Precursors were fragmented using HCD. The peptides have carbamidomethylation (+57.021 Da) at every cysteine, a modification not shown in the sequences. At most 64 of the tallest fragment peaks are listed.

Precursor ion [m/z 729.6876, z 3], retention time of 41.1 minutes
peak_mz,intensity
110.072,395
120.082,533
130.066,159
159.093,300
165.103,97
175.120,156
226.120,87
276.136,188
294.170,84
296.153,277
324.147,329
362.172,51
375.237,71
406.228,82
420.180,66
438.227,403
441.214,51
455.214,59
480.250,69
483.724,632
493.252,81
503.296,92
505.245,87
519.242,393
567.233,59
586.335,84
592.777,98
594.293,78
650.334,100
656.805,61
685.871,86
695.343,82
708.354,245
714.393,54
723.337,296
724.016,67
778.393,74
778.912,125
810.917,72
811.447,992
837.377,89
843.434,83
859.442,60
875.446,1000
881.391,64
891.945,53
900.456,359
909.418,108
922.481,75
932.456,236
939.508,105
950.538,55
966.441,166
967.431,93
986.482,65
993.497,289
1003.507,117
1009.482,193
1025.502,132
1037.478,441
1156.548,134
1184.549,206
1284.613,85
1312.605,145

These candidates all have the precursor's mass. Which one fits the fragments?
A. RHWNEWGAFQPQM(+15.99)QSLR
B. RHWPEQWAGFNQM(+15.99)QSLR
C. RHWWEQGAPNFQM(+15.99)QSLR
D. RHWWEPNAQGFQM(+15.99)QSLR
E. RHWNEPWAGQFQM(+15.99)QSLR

A, which is RHWNEWGAFQPQM(+15.99)QSLR. How many b and y ions does each candidate match? 23 for A, 7 for B, 7 for C, 7 for D and 10 for E.

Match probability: 0.99
Ion assignments:
  110.072 imm H
  120.082 imm F
  159.093 imm W
  175.120 y1
  226.120 internal QP
  276.136 internal FQ
  294.170 b2
  296.153 internal HW-CO
  324.147 internal HW
  362.172 b5++
  375.237 y3
  406.228 y7-CH4SO++
  438.227 y7++
  455.214 b6++
  480.250 b3
  483.724 b7++
  493.252 y8-H2O++
  503.296 y4
  519.242 b8++
  567.233 internal HWNE
  586.335 y5-CH4SO
  592.777 b9++
  594.293 b4
  650.334 y5
  656.805 b10++
  695.343 a5
  708.354 precursor-CH4SO+++
  714.393 y6-CH4SO
  723.337 b5
  724.016 precursor-NH3+++
  778.393 y6
  811.447 y7-CH4SO
  875.446 y7
  909.418 b6
  939.508 y8-CH4SO
  966.441 b7
  986.482 y8-NH3
  1003.507 y8
  1009.482 a8
  1037.478 b8
  1156.548 a9
  1184.549 b9
  1284.613 a10
  1312.605 b10